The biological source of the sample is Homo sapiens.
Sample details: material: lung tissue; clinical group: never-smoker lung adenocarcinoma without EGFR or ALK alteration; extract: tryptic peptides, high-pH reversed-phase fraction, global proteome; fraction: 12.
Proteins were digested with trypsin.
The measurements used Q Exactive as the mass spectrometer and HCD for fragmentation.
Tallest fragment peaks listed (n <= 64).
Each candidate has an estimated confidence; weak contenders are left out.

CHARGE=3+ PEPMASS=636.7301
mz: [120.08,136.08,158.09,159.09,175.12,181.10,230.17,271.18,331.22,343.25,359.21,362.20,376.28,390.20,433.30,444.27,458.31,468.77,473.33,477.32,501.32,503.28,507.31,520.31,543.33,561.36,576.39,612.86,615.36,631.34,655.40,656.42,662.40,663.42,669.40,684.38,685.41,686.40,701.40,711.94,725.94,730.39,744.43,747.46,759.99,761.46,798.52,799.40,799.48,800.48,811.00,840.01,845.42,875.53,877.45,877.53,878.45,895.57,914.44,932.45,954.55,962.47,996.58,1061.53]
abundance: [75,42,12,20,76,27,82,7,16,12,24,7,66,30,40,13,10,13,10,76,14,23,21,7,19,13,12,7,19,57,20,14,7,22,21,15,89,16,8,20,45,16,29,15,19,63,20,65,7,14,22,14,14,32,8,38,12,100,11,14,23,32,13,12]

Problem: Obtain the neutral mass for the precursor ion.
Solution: 1907.168 Da, obtained as 3 × (m/z − 1.00728).

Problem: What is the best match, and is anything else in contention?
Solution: {"[+229.1629]-C[+57.0215]LQLLRPGGILAVLR": "near certain"}

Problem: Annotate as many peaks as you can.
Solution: 175.12 -> y1 +R, 458.31 -> y4 +AVL, 798.52 -> y8, 895.57 -> y9 +P, 759.99 -> y14^2, 390.20 -> b1 +[+229.1629]-C[+57.0215], 503.28 -> b2 +L, 631.34 -> b3 +Q, 744.43 -> b4 +L, 507.31 -> b6^2 +LR, 612.86 -> b9^2 +PGG, 669.40 -> b10^2 +I, 725.94 -> b11^2 +L, 761.46 -> b12^2 +A, 811.00 -> b13^2 +V, 158.09 -> y1-NH3, 271.18 -> y2-NH3, 996.58 -> b6-NH3, 362.20 -> a1, 230.17 -> intact tag